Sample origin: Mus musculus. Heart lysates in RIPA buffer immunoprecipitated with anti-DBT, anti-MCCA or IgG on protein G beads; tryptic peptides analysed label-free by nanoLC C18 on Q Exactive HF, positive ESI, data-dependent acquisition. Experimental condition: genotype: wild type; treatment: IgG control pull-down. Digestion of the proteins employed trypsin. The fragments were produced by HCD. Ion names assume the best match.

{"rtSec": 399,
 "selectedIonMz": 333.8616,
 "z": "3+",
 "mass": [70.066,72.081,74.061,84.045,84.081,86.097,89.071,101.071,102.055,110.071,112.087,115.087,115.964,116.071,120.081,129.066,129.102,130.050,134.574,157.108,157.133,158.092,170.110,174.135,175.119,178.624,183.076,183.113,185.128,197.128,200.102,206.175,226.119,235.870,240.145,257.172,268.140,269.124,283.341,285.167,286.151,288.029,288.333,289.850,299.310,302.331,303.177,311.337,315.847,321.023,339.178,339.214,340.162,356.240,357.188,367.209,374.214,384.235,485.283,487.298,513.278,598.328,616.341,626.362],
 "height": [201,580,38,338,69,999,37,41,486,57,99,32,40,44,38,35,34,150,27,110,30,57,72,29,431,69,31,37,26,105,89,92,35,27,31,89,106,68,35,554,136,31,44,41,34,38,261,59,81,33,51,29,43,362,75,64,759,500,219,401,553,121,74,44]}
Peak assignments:
175.12	y1
303.18	y2
374.21	y3
487.30	y4
616.34	y5
285.17	b2
384.24	b3
513.28	b4
626.36	b5
157.11	y1-18
158.09	y1-17
286.15	y2-17
357.19	y3-17
598.33	y5-18
268.14	b2-17
134.57	b2-17^2
367.21	b3-17
257.17	a2
356.24	a3
485.28	a4
157.13	IA-28 internal
185.13	IA internal
200.10	AQ internal
72.08	imm(V)
84.05	imm(E-18)
86.10	imm(L/I)
101.07	imm(Q)
102.06	imm(E)
112.09	imm(R-17)
First choice: RQVEIAQR [0.99]
PTMs: none; Precursor mass error: +0.8 ppm; Share of listed intensity explained: 80%; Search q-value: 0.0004; Observed mass: 998.563 Da; Residues the ladder does not order: R1-Q2